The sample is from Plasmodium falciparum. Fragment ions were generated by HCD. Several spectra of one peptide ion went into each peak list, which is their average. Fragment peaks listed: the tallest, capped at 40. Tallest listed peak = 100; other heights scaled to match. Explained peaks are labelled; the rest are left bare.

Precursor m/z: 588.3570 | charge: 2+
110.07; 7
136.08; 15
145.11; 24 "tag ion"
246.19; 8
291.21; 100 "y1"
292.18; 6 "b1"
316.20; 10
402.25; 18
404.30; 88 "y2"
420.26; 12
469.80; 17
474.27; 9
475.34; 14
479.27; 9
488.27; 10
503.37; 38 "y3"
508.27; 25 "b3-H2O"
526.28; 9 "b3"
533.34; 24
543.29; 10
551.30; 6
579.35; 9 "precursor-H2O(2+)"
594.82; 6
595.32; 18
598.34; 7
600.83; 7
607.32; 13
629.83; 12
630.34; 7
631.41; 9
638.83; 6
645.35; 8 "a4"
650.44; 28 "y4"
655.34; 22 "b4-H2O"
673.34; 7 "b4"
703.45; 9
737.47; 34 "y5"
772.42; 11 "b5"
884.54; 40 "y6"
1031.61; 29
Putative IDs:
  [iTRAQ4plex]-FFSFVLK[iTRAQ4plex] [99%]
Molecular formula: C55[13C]6H90N10[15N]2O11; Monoisotopic mass: 1174.6994 Da; Intensity explained: 61%; Bond coverage: 6 of 6